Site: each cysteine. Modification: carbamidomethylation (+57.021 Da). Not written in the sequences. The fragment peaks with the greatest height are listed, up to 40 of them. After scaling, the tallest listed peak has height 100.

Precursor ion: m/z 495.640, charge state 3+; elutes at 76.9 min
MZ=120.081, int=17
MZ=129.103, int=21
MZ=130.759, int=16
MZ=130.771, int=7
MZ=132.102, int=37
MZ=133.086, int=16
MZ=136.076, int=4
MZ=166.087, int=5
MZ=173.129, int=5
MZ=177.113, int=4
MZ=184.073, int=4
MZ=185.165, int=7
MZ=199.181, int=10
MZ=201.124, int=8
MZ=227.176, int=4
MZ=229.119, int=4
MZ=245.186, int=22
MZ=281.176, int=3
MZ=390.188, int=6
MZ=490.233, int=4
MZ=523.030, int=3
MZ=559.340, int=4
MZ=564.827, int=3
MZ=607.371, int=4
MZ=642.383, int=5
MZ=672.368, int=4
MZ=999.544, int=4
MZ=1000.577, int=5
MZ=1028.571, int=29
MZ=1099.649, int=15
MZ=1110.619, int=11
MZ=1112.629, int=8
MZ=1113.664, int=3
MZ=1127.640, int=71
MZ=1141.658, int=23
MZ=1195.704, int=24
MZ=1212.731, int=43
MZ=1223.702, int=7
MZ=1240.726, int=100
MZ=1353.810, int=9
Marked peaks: 132.102: y1 | 245.186: y2 | 672.368: b6 | 1028.571: b9 | 1127.640: b10 | 1240.726: b11 | 1353.810: b12 | 227.176: y2-H2O | 1110.619: b10-NH3 | 1223.702: b11-NH3 | 1000.577: a9 | 1099.649: a10 | 1212.731: a11 | 201.124: int DL-CO | 229.119: int DL
Top candidate: KNDKSVKDLVILL - 90%
Residues whose order the peaks leave open: K1-V6, K7-L9

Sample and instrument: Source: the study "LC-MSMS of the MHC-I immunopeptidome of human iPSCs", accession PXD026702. Organism: Homo sapiens. Sample details: strain: Fibro-iPSC; material: cells; treatment: untreated; extract: MHC class I immunoprecipitation (W6/32). There was no protease digestion in this experiment. The instrument in this experiment was Q Exactive HF.